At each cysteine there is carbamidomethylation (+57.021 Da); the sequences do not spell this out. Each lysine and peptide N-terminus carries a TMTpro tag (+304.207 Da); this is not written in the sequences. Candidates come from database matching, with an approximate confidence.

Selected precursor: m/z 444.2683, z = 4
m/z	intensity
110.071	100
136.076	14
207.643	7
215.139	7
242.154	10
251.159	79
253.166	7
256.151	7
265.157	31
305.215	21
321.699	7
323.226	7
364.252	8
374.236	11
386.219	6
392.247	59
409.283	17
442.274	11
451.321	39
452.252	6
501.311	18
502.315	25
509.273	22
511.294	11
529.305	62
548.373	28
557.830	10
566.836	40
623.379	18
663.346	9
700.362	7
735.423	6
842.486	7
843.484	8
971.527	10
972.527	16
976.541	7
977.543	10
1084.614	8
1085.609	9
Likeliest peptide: SHLEGELRPK
ID confidence: confident
Elemental formula: C66[13C]14H134N18[15N]4O22
Calculated monoisotopic mass: 1773.0394 Da
Error: +2.6 ppm
Bond coverage: 7 of 9
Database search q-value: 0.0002
Organism: Homo sapiens
Neutral mass: 1773.044 Da
Order not fixed by the main ion series: G5-E6, L7-R8
Interpreted peaks:
| m/z | ion |
|---|---|
| 110.07 | imm(H) |
| 529.31 | b(2) |
| 392.25 | b(1) |
| 566.84 | y(7)++ |
| 451.32 | y(1) |
| 265.16 | b(2)++ |
| 548.37 | y(2) |
| 502.32 | y(6)++ |
| 305.22 | whole tag |
| 501.31 | a(2) |
| 623.38 | y(8)++ |
| 409.28 | y(4)++ |
| 511.29 | b(2)-H2O |
| 557.83 | y(7)-H2O++ |
| 364.25 | a(1) |
| 256.15 | b(2)-H2O++ |
| 321.70 | b(3)++ |
| 386.22 | b(4)++ |

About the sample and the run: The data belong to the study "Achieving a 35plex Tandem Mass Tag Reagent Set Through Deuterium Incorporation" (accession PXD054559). Sample from Homo sapiens. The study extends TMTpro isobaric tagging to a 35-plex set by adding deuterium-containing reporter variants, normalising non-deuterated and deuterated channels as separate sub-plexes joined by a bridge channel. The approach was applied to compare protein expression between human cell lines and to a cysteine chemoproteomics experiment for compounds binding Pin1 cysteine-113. Experimental condition: material: cells. Proteolytic enzyme: trypsin. Fragmented by HCD.